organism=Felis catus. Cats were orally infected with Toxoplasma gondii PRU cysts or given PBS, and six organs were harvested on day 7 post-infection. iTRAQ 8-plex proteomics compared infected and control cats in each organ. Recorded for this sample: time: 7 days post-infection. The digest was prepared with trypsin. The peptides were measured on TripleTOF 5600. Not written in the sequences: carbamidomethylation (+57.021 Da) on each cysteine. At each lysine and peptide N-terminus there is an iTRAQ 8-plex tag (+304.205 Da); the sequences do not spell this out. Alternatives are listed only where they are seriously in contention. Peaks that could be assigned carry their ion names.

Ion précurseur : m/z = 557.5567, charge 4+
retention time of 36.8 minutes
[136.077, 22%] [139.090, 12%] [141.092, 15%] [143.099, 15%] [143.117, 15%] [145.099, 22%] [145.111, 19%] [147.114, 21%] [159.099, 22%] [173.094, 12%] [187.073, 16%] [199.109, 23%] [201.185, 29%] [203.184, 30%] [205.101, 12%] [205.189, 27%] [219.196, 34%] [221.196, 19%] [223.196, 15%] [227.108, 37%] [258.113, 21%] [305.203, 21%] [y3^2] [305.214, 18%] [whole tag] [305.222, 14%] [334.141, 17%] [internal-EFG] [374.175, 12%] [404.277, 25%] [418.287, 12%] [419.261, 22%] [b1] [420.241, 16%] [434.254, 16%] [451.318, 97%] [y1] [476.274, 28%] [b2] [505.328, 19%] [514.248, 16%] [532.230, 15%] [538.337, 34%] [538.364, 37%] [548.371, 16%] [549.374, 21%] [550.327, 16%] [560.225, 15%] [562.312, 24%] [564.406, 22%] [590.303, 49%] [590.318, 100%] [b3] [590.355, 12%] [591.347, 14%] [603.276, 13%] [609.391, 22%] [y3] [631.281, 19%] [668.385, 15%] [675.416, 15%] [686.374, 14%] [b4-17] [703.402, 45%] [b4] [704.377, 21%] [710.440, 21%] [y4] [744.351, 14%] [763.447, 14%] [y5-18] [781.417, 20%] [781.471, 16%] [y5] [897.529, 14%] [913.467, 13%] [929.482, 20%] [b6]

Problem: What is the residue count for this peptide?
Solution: Number of residues: 16.

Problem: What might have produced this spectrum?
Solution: NGNLPEFGEAIATASK (confidence 99%)